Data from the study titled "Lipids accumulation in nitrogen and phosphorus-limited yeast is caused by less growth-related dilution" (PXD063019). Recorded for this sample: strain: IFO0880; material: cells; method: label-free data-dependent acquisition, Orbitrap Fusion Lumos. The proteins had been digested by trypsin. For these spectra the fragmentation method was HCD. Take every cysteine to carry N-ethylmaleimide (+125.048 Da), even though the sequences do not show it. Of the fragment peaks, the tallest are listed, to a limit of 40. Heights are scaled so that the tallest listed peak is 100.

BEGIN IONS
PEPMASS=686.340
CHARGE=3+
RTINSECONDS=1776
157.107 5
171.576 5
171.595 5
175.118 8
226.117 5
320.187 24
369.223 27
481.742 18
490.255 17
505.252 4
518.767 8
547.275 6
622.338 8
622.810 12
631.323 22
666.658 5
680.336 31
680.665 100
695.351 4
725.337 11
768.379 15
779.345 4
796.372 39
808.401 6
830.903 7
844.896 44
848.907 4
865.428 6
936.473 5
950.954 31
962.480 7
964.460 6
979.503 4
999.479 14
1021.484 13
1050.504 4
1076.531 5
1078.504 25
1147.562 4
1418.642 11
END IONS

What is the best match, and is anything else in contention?
#1 RGFSGYGAPAGGPGGEGGRPPR - very strong, 99%

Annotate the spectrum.
175.118: y_1
369.223: y_3
320.187: y_6++
979.503: y_10
490.255: y_10++
518.767: y_11++
547.275: y_12++
631.323: y_14++
695.351: y_16++
848.907: y_19++
950.954: y_21++
505.252: b_5
725.337: b_7
796.372: b_8
964.460: b_10
1021.484: b_11
1078.504: b_12
1418.642: b_16
844.896: b_19++
157.107: y_1-H2O
622.338: y_6-NH3
808.401: y_8-NH3
865.428: y_9-NH3
962.480: y_10-NH3
481.742: y_10-NH3++
1147.562: y_13-NH3
622.810: y_14-NH3++
779.345: b_8-NH3
768.379: a_8
936.473: a_10
1050.504: a_12
680.336: p-H2O+++
680.665: p-NH3+++
226.117: int GAP

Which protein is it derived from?
BY PROTMAP: gi|472581792|gb|EMS19507.1| translation initiation factor eIF-4B [Rhodosporidium toruloides NP11] gi|647402528|emb|CDR48761.1| RHTO0S20e00826g1_1 [Rhodosporidium toruloides] (FGENESH: predicted gene_15.31, A0A0K3CMK3, Rhodotorula toruloides), residues 240 to 261.

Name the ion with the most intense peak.
Peak m/z 680.665 -> p-NH3+++: the whole peptide after loss of ammonia.